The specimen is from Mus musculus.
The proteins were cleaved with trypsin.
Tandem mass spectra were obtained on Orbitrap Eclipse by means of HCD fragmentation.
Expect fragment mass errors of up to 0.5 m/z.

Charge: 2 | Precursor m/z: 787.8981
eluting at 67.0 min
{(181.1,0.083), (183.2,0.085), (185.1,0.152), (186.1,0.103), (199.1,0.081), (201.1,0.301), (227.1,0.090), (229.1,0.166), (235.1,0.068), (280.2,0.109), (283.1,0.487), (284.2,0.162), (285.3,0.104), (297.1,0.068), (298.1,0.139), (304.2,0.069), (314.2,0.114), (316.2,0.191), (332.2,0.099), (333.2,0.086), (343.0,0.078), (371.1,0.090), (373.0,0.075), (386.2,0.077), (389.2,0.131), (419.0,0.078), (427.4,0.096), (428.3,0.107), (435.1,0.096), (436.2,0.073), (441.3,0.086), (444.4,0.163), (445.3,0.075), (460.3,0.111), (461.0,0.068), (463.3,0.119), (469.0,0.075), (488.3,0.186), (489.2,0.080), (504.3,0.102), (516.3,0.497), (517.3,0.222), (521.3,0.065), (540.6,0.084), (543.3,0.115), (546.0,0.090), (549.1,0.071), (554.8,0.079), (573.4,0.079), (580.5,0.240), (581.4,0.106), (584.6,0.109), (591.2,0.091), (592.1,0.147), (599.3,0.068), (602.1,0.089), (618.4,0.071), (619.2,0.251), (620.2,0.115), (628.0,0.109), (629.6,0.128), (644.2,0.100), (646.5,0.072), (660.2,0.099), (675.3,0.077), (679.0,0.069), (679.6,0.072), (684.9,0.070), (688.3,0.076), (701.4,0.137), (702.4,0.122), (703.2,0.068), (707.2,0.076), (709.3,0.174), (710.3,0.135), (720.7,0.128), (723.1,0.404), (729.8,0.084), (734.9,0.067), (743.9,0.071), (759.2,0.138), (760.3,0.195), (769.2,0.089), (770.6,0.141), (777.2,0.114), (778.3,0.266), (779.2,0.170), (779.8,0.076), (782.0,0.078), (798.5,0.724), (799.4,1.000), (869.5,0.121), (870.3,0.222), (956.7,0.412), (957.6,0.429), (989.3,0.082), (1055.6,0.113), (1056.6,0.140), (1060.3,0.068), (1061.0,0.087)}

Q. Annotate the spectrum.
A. a2 (201.1), b2 (229.1), b3-H2O (298.1), y3-H2O (314.2), b3 (316.2), y3 (332.2), b4 (463.3), y5 (516.3), y5 iso1 (517.3), b6 (619.2), b6 iso1 (620.2), b7-H2O (688.3), y7 (701.4), y8 (798.5), y9 (869.5), y10 (956.7), y11 (1055.6)

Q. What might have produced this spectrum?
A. MPSFGVSAPGKPSLEA (0.99)

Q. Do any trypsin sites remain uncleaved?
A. Missed sites: 0.

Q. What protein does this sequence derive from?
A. AHNAK nucleoprotein 2 (Ahnak2, A0A7N9VR94), residues 501 to 516.